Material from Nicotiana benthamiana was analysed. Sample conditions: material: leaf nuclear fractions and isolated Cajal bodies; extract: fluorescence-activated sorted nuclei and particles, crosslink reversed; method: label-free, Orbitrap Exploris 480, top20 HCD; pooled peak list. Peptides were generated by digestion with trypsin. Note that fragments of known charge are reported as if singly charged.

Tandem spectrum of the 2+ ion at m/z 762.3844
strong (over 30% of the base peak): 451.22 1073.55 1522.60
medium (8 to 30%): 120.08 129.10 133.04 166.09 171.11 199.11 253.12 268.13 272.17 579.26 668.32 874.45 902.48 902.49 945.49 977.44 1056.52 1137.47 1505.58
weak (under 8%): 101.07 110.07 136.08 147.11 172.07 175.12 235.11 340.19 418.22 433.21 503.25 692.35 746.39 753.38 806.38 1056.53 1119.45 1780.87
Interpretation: GNPLLNHQAQPTSF
Confidence in the match: 0.99
Mods: none
Elemental formula: C67H102N20O21
Calculated mass: 1522.7528 Da
Mass error: +0.9 ppm
Measured neutral mass: 1522.754 Da
What each peak is: 101.07 [Imm-Q], 110.07 [Imm-H], 120.08 [Imm-F], 166.09 [y1], 171.11 [PT-CO internal], 172.07 [b2], 199.11 [PT internal], 235.11 [y2-H2O], 253.12 [y2], 433.21 [y4-H2O], 451.22 [y4], 746.39 [b7], 753.38 [parent-H2O^2], 874.45 [b8], 945.49 [b9], 1056.52 [b10-NH3], 1073.55 [b10]